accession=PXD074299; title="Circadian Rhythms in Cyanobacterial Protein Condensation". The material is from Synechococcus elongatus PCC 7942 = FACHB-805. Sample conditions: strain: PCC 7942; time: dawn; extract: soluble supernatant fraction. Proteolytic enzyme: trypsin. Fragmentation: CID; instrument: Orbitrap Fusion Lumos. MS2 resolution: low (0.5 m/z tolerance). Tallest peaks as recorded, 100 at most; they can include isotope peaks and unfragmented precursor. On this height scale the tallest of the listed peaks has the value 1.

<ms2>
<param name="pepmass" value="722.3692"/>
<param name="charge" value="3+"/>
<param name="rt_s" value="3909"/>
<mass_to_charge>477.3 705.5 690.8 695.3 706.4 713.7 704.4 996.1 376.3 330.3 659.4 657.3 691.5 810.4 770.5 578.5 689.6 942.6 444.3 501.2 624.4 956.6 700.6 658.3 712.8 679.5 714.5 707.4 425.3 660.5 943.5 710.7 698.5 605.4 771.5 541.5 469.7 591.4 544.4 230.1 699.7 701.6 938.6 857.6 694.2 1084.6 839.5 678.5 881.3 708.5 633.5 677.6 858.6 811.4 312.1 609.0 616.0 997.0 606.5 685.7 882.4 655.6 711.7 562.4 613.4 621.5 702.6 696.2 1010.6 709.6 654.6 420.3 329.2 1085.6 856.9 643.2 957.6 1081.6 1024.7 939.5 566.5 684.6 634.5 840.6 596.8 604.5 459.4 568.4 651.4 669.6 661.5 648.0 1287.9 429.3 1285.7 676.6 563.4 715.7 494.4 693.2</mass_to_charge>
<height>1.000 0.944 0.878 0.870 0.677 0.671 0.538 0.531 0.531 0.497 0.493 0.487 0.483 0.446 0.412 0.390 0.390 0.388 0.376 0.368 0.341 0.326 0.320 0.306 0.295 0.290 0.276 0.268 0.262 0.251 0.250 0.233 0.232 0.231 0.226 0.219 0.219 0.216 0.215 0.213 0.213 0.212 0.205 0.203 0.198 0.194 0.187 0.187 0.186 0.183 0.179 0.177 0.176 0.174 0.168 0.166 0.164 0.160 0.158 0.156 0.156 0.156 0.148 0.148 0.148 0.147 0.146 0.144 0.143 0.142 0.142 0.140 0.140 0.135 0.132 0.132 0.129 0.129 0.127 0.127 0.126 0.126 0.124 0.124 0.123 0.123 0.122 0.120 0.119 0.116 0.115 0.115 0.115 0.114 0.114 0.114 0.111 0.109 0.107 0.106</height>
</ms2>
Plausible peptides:
1. [TMT6plex]-AGADIISVQAEAC[Trioxidation]PHLHR [90%]
Modified residues: a TMT 6/10/11-plex tag on the N-terminus and trioxidation on C13
Formula: C88[13C]4H150N27[15N]O30S
Monoisotopic mass: 2164.0898 Da
Precursor error: -1.9 ppm
Explained intensity: 30%
Backbone bonds with an ion: 14 of 17
Observed mass: 2164.086 Da
Order not fixed by the main ion series: A1-A3, D4-I5
Matched peaks: 312.1: y2, 425.3: y3, 562.4: y4, 659.4: y5, 810.4: y6, 881.3: y7, 1010.6: y8, 1081.6: y9, 605.4: y10^2, 698.5: y12^2, 429.3: b3, 657.3: b5, 770.5: b6, 857.6: b7, 956.6: b8, 1084.6: b9, 578.5: b10^2, 678.5: b12^2, 996.1: b17^2, 839.5: b7-18, 938.6: b8-18, 669.6: b12-18^2, 330.3: a2, 541.5: y9^2 or y14^3, 544.4: b4 or y4-18, 660.5: y5 13C, 771.5: b6 13C, 840.6: b7-18 13C, 939.5: b8-18 13C, 957.6: b8 13C, 1085.6: b9 13C